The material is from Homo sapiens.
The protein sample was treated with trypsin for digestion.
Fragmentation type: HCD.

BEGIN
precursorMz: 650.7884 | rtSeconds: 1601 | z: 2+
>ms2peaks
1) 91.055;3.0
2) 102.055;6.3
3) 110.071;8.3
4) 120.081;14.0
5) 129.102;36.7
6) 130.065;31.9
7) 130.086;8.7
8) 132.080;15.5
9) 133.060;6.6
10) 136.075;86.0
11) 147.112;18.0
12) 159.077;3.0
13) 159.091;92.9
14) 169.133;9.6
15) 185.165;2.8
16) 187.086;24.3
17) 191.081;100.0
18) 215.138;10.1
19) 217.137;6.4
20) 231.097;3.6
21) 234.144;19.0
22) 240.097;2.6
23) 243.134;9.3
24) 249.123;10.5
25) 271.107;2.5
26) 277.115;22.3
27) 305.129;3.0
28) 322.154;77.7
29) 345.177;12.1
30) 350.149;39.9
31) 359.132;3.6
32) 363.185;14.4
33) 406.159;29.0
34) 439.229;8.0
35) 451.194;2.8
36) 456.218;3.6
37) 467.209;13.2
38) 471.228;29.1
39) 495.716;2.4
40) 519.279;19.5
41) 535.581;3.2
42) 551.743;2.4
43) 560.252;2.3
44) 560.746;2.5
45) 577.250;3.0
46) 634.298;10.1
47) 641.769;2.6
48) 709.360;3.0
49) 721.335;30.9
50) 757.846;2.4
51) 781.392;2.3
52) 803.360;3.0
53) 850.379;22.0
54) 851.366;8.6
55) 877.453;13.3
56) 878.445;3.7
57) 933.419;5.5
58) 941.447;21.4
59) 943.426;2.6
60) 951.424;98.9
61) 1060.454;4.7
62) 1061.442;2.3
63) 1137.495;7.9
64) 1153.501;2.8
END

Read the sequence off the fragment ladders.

From precursor m/z 650.7884 and charge 2+, the neutral mass comes to 1299.562 Da.

y ladder, starting at 19.018 for water plus a proton, read from the C-terminus:
y1 147.112: +128.094 = K
y2 234.144: +87.032 = S
y3 363.185: +129.041 = E
y 519.279: +156.094 = a gap that could be R, or G + V
y 634.298: +115.019 = a gap consistent with D
y 721.335: +87.037 = S
y 850.379: +129.044 = E
y 951.424: +101.045 = T
y 1137.495: +186.071 = W
Final y -> MH+: 163.07 = Y

b-ion ladder, read starting at the N-terminus, from a single proton (1.007):
b2 350.149: +349.142 = a gap that could be W + Y
b3 451.194: +101.045 = T

These singly charged ions give only part of the sequence: YWTES{115.019}{156.094}ESK.

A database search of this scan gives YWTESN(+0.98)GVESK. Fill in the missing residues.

Gap 115.019 -> N(+0.98) (115.027)
Gap 156.094 -> GV (156.090)
The peptide's calculated mass is 1299.562 Da.

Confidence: 0.99
Assignments: immonium E = 102.055; y1-H2O = 129.102; y1-NH3 = 130.086; immonium Y = 136.075; y1 = 147.112; immonium W = 159.091; int. TE = 231.097; y2 = 234.144; a2 = 322.154; y3-H2O = 345.177; b2 = 350.149; y3 = 363.185; b3 = 451.194; y9-H2O++ = 467.209; y5 = 519.279; y10-H2O++ = 560.252; y10-NH3++ = 560.746; y6 = 634.298; y7 = 721.335; y8 = 850.379; y9-H2O = 933.419; y9 = 951.424; y10 = 1137.495